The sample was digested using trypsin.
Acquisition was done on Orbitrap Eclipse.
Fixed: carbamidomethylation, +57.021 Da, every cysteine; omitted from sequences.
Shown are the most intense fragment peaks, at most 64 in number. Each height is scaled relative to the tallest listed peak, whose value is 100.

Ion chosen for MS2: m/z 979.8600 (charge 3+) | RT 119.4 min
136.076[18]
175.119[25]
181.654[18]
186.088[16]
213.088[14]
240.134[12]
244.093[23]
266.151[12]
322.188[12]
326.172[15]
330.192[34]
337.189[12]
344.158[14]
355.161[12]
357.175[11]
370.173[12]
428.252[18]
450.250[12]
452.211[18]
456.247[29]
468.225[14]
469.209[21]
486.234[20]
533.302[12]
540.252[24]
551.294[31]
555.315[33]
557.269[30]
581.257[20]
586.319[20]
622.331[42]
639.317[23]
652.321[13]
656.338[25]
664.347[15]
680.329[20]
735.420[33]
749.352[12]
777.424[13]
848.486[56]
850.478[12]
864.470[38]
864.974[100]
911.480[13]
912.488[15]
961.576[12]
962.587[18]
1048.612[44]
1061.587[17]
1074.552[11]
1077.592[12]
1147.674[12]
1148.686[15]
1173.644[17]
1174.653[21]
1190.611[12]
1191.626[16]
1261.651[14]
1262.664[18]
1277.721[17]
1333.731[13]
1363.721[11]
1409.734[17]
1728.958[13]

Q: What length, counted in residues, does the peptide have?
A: Length: 30 residues.

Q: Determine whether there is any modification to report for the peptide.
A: No, none.

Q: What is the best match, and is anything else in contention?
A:
1. ASNAAAAVPTTGVVPPAADEVSLLLATQFR, probability 99%

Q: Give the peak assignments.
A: 175.119 y1, 240.134 internal PAA, 266.151 internal PPA, 322.188 y2, 337.189 internal PPAA, 344.158 b4, 355.161 internal PAAD, 357.175 internal PTTG, 450.250 y3, 452.211 internal PPAAD, 456.247 internal PTTGV, 468.225 b6-18, 469.209 b6-17, 486.234 b6, 551.294 y4, 555.315 internal PTTGVV, 557.269 b7, 581.257 internal PPAADE, 622.331 y5, 639.317 b8-17, 656.338 b8, 735.420 y6, 848.486 y7, 864.470 y16^2, 961.576 y8, 1048.612 y9, 1147.674 y10, 1148.686 y10 M+1
Probably co-isolated: TDQKLPDIYIAMGQTAENVAIMTGISR/3 at m/z 979.50, with 533.302 y5, 586.319 b5, 664.347 y6, 911.480 b8, 1074.552 b9, 1261.651 y12